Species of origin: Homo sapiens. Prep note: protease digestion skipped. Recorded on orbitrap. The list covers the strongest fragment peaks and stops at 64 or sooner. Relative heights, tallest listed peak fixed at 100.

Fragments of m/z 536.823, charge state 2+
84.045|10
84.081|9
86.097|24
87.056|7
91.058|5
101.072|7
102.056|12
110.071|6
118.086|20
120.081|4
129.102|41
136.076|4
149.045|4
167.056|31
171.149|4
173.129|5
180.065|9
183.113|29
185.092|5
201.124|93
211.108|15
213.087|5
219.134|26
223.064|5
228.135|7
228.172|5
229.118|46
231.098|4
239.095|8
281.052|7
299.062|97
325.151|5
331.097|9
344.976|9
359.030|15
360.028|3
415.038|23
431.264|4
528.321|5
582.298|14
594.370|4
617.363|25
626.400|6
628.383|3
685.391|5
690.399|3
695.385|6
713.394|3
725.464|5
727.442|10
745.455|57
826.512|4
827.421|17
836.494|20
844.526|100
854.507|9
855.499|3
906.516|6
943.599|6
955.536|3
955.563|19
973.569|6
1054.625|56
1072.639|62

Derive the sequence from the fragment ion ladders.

Precursor (2+) at m/z 536.823: neutral mass 1071.631 Da.

Reading the y ions from the C-terminus, with water plus a proton (19.018) as the start:
y1 118.086: +99.068 = V
y2 219.134: +101.048 = T
y(n) 617.363: +398.229 = residues left unassigned
y(n) 745.455: +128.092 = K
y(n) 844.526: +99.071 = V
y(n) 943.599: +99.073 = V
From the final y ion to the full peptide (MH+): 129.04 = E

In the b series, reading runs from the N-terminus and begins at a proton (1.007):
b2 229.118: +228.111 = a gap, perhaps D + L/I, or E + V, or M + P
b(n) 725.464: +496.346 = residues left unassigned
b(n) 854.507: +129.043 = E
b(n) 955.563: +101.056 = T
MH+ - H2O - last b ion: 99.07 = V

Joining the ladders at b 725.464 and y 617.363: 269.18 = a gap, perhaps L/I + R

That gives EVVK<gap 269.18>ETV; these steps do not settle the rest.

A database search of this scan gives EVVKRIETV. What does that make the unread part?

269.18: RI, 269.185 by calculation
Total: 1071.629 Da calculated, 1071.631 Da from the precursor.

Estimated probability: 99%
Assignments:
  118.086 y1
  219.134 y2
  617.363 y5
  745.455 y6
  844.526 y7
  943.599 y8
  229.118 b2
  725.464 b6
  854.507 b7
  955.563 b8
  727.442 y6-H2O
  826.512 y7-H2O
  211.108 b2-H2O
  594.370 b5-H2O
  836.494 b7-H2O
  102.056 a1
  201.124 a2
  1072.639 parent
  213.087 int(ET-H2O)
  228.172 int(VK)
  231.098 int(ET)
  84.045 immonium E-H2O
  84.081 immonium K-NH3
  86.097 immonium L/I